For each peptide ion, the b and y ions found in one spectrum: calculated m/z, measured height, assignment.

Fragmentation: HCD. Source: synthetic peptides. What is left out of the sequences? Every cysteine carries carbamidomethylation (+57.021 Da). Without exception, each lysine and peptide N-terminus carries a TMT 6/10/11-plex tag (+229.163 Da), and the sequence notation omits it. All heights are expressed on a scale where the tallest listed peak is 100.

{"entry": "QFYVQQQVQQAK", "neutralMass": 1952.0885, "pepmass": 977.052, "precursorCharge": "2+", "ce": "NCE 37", "mz": [358.2288, 376.2757, 447.3128, 505.2972, 575.3714, 668.3605, 703.4300, 767.4290, 802.4984, 895.4875, 930.5570, 1023.5461, 1058.6156, 1151.6046, 1186.6742, 1285.7426], "intensity": [57, 100, 34, 52, 22, 47, 28, 41, 20, 27, 19, 12, 15, 15, 7, 6], "ion": ["b1", "y1", "y2", "b2", "y3", "b3", "y4", "b4", "y5", "b5", "y6", "b6", "y7", "b7", "y8", "y9"]}

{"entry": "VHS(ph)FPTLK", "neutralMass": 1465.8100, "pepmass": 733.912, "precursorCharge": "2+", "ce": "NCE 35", "mz": [329.2386, 376.2757, 466.2975, 489.3598, 569.7966, 590.4075, 687.4603, 834.5287], "intensity": [97, 56, 45, 19, 5, 8, 100, 32], "ion": ["b1", "y1", "b2", "y2", "y7^2", "y3", "y4", "y5"]}

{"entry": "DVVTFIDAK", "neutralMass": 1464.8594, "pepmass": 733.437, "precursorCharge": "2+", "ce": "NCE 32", "mz": [345.1971, 376.2757, 444.2656, 447.3128, 543.3340, 561.3420, 562.3398, 644.3817, 675.4238, 791.4501, 822.4922, 904.5341, 923.5400, 1019.5611, 1022.6083, 1090.5981, 1121.6768], "intensity": [31, 16, 45, 100, 47, 2, 28, 30, 22, 28, 25, 22, 48, 78, 31, 10, 18], "ion": ["b1", "y1", "b2", "y2", "b3", "y8^2", "y3", "b4", "y4", "b5", "y5", "b6", "y6", "b7", "y7", "b8", "y8"]}

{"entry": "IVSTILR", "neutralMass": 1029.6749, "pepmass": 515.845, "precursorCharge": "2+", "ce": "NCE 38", "mz": [175.1190, 288.2030, 343.2543, 401.2871, 442.3227, 502.3347, 529.3547, 589.3668, 630.4024, 688.4352, 743.4865, 856.5705], "intensity": [100, 6, 36, 2, 19, 4, 19, 16, 78, 43, 45, 19], "ion": ["y1", "y2", "b1", "y3", "b2", "y4", "b3", "y5", "b4", "y6", "b5", "b6"]}

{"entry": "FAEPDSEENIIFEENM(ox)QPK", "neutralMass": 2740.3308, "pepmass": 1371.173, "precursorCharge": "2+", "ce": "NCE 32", "mz": [376.2757, 377.2386, 448.2757, 473.3285, 577.3184, 601.3871, 674.3711, 748.4225, 789.3980, 862.4654, 876.4301, 991.5080, 1005.4727, 1120.5505, 1134.5153, 1248.5582, 1267.6190, 1361.6422, 1380.7031, 1474.7263, 1621.7947], "intensity": [7, 17, 20, 100, 74, 10, 2, 5, 41, 8, 3, 6, 7, 4, 8, 11, 9, 10, 4, 7, 2], "ion": ["y1", "b1", "b2", "y2", "b3", "y3", "b4", "y4", "b5", "y5", "b6", "y6", "b7", "y7", "b8", "b9", "y8", "b10", "y9", "b11", "b12"]}

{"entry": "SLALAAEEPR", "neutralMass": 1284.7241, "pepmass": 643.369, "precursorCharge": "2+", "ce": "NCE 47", "mz": [175.1190, 272.1717, 317.2022, 401.2143, 430.2863, 501.3234, 530.2569, 601.2940, 614.4075, 672.3311, 685.4446, 756.4817, 785.4152, 856.4523, 885.5243, 969.5364], "intensity": [50, 100, 38, 4, 29, 49, 1, 2, 30, 3, 22, 7, 2, 2, 2, 1], "ion": ["y1", "y2", "b1", "y3", "b2", "b3", "y4", "y5", "b4", "y6", "b5", "b6", "y7", "y8", "b7", "y9"]}

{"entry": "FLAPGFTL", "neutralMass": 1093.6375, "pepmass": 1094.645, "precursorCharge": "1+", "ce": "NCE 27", "mz": [377.2386, 490.3227, 534.2922, 561.3598, 605.3293, 658.4125, 715.4340, 862.5024, 963.5501], "intensity": [11, 29, 19, 100, 6, 2, 4, 11, 8], "ion": ["b1", "b2", "y5", "b3", "y6", "b4", "b5", "b6", "b7"]}

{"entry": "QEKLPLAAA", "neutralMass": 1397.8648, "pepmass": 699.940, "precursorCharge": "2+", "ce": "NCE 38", "mz": [161.0921, 232.1292, 358.2288, 442.2660, 479.3103, 487.2714, 521.3289, 527.8367, 555.3501, 584.3787, 619.8973, 655.4158, 844.5293, 912.6080, 957.6133, 1041.6505, 1054.6661], "intensity": [5, 2, 15, 9, 86, 15, 6, 29, 1, 100, 86, 30, 10, 3, 9, 4, 1], "ion": ["y2", "y3", "b1", "y5", "b4^2", "b2", "y8^2", "b5^2", "y6", "b6^2", "b7^2", "b8^2", "b3", "y7", "b4", "y8", "b5"]}

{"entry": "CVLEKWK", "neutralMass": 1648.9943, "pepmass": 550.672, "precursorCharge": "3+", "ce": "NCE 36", "mz": [376.2757, 390.2009, 460.3101, 489.2693, 524.8314, 544.8306, 562.3550, 581.3734, 602.3533, 630.9077, 637.8702, 731.3959], "intensity": [100, 67, 67, 33, 33, 50, 50, 67, 33, 67, 33, 50], "ion": ["y1", "b1", "y3^2", "b2", "y4^2", "b5^2", "y2", "y5^2", "b3", "y6^2", "b6^2", "b4"]}

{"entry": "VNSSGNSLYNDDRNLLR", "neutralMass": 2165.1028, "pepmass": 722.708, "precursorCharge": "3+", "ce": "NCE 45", "mz": [175.1190, 288.2030, 329.2386, 336.2192, 393.7327, 401.2871, 443.2816, 515.3300, 530.3136, 617.3456, 671.4311, 674.3671, 788.4100, 875.4420, 988.5261], "intensity": [100, 13, 33, 19, 13, 11, 27, 25, 23, 18, 4, 28, 26, 13, 3], "ion": ["y1", "y2", "b1", "y5^2", "y6^2", "y3", "b2", "y4", "b3", "b4", "y5", "b5", "b6", "b7", "b8"]}